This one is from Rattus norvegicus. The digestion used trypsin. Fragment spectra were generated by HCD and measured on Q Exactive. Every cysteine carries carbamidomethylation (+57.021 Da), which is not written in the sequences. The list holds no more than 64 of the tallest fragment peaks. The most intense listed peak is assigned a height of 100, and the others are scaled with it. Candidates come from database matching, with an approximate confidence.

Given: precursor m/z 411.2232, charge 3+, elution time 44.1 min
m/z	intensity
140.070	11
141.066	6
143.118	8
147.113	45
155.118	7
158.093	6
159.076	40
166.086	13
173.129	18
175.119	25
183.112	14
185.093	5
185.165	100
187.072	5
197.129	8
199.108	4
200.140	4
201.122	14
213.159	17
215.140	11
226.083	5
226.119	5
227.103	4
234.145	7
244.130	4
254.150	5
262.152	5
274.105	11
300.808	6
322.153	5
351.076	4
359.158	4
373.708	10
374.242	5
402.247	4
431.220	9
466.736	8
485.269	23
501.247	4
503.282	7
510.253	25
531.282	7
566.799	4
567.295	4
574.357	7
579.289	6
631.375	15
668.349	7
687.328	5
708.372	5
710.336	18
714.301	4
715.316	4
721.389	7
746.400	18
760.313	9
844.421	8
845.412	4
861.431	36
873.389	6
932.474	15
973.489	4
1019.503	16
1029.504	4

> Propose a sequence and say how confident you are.
1. VLSADDKT[Formyl]NIK | highly likely

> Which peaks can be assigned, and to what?
147.11 is y1, 374.24 is y3, 503.28 is y4, 631.38 is y5, 746.40 is y6, 373.71 is y6(2+), 861.43 is y7, 431.22 is y7(2+), 932.47 is y8, 466.74 is y8(2+), 1019.50 is y9, 510.25 is y9(2+), 566.80 is y10(2+), 213.16 is b2, 485.27 is y4-H2O, 844.42 is y7-NH3, 501.25 is y9-H2O(2+), 185.17 is a2, 141.07 is int. SA-H2O, 159.08 is int. SA, 173.13 is int. LS-CO, 183.11 is int. LS-H2O, 187.07 is int. AD, 201.12 is int. LS, 244.13 is int. DK, 274.11 is int. SAD, 359.16 is int. DDK

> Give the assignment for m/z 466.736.
The signal at m/z 466.736 corresponds to y8(2+), namely the last 8 residues (ADDKTNIK), charge 2+.